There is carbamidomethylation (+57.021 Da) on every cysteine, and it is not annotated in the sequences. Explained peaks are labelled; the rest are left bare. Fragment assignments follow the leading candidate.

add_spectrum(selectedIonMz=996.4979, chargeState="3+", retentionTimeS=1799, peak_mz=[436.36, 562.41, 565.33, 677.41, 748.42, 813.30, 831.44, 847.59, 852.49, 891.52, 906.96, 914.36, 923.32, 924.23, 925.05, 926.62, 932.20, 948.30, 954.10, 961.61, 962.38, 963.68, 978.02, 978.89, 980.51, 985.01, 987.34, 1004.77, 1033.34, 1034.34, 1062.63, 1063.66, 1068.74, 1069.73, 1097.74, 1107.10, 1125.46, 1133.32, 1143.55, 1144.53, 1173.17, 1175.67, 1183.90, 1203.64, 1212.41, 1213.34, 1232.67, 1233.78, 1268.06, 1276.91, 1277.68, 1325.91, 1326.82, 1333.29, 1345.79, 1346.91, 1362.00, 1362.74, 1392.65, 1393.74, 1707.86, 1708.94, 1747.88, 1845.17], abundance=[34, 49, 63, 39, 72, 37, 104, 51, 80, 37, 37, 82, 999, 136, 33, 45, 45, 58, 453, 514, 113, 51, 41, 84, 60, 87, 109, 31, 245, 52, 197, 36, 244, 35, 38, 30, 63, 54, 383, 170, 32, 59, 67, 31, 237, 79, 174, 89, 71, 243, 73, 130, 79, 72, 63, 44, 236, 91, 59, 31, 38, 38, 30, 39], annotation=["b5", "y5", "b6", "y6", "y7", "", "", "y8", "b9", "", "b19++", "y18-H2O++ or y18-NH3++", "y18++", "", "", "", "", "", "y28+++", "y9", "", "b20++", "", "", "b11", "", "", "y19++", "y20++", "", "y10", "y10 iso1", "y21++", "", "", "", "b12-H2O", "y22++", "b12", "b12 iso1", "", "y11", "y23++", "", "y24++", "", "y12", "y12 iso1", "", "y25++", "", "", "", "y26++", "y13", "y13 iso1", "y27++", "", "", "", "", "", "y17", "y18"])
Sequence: GAHGIEGTEAGYPPFSALGITNVADETGKK, very high, 99%
Elemental formula: C131H203N35O45
Calculated monoisotopic mass: 2986.4672 Da
Precursor error: +1.6 ppm
Intensity explained: 74%
Cleavages seen: 21 of 29
Precursor neutral mass: 2986.472 Da

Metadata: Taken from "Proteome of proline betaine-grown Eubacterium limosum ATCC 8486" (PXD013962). The sample under study is from Eubacterium limosum. Experimental condition: strain: ATCC 8486; material: cells; medium: defined medium with 50 mM proline betaine; treatment: growth substrate proline betaine. The peptides come from proteins digested with trypsin. MS used: Orbitrap Fusion. MS2 resolution: low (0.5 m/z tolerance).